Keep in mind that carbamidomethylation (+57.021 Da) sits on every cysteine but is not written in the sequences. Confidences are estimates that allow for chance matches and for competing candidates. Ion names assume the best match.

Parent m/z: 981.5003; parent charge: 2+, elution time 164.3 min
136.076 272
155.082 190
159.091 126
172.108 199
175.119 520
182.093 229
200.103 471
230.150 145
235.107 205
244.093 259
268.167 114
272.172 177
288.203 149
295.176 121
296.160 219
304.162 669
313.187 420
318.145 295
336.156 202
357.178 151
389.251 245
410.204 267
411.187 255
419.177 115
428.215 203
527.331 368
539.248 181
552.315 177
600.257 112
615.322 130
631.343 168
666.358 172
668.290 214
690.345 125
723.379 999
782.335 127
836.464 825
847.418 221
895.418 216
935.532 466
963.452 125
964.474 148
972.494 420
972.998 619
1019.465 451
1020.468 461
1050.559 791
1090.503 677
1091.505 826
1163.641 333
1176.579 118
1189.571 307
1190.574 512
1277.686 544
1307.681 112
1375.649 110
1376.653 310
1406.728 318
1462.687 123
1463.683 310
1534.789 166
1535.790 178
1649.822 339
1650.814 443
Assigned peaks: -
Leading candidate: unidentified

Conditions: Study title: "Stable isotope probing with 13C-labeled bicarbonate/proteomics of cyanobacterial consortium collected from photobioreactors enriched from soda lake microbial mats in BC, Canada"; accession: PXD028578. Sample conditions: organism: cyanobacterial consortium (Candidatus Phormidium alkaliphilum with heterotrophic bacteria); material: cell pellet; treatment: 13C-bicarbonate (2% 13C); setting: stirred photobioreactor, 16:8 h light:dark. The protease here was trypsin. Spectra were acquired by HCD fragmentation; the instrument was Q Exactive.